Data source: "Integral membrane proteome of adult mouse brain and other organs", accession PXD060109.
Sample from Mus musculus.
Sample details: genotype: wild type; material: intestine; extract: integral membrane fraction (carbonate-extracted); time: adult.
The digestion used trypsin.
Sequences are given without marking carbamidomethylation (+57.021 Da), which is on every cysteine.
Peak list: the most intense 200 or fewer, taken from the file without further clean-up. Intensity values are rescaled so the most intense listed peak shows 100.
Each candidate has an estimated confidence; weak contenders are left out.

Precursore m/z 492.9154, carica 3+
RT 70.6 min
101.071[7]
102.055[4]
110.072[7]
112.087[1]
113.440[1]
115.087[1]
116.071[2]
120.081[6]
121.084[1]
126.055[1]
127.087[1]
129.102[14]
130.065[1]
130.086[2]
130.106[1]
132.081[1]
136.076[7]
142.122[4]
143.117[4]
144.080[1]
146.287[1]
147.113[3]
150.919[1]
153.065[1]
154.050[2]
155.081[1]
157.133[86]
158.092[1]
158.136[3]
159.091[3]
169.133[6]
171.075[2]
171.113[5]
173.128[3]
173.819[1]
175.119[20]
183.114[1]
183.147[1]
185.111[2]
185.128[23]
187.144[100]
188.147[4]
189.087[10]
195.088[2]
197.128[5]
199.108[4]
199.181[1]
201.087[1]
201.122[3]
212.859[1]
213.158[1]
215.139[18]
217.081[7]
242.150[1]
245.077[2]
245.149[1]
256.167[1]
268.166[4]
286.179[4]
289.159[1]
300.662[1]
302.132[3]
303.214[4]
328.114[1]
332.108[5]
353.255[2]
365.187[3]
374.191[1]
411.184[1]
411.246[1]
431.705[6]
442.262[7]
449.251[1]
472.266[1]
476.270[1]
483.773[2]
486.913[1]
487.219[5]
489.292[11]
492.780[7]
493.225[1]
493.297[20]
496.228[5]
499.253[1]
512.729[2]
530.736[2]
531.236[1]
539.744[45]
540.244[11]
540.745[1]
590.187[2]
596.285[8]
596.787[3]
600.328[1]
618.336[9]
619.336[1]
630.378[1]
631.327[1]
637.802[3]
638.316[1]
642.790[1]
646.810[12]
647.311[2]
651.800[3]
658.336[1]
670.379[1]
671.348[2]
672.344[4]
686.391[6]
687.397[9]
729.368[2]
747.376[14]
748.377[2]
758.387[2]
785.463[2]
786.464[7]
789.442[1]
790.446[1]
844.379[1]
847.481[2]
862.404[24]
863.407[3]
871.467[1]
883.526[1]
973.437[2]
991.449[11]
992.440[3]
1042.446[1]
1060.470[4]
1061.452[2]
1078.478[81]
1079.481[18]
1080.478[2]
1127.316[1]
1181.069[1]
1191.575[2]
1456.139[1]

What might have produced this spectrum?
AITISEDEEWKR - 0.99

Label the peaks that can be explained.
internal IT-CO 187.144; a2 157.133; y8 1078.478; y8^2+ 539.744; y6 862.404; b2 185.128; y1 175.119; internal IT 215.139; y8 isotope 1079.481; y5 747.376; y10^2+ 646.810; y7 991.449; y3 489.292; y8^2+ isotope 540.244; internal SE-CO 189.087; y4 618.336; y9^2+ 596.285; internal SE 217.081; y6^2+ 431.705; internal IT-H2O 197.128; y7-H2O^2+ 487.219; y7^2+ 496.228; internal SED 332.108; y2 303.214; b3-H2O 268.166; b3 286.179; immonium E 102.055; y8-H2O 1060.470; internal IT-CO isotope 188.147; y6 isotope 863.407; y5-H2O^2+ 365.187; a2 isotope 158.136; y10-H2O^2+ 637.802; immonium W 159.091; y9^2+ isotope 596.787; internal IS 201.122; internal IS-CO 173.128; y8 2nd isotope 1080.478; y5 isotope 748.377; y7-H2O 973.437; y8-H2O^2+ 530.736; y8-NH3 1061.452; y10^2+ isotope 647.311; internal ED 245.077; y5-H2O 729.368; y9 1191.575; y8^2+ 2nd isotope 540.745; y8-H2O^2+ isotope 531.236; y3-NH3 472.266; prec-H2O^3+ 486.913; y4 isotope 619.336; y1-NH3 158.092; y4-H2O^2+ 300.662; y3^2+ 245.149; internal IS-H2O 183.114; y4-H2O 600.328; y5^2+ 374.191; immonium R-NH3 112.087

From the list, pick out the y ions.
y1, y2, y3, y4, y5, y6, y7, y8, y9 and y10.

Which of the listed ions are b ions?
b2 and b3.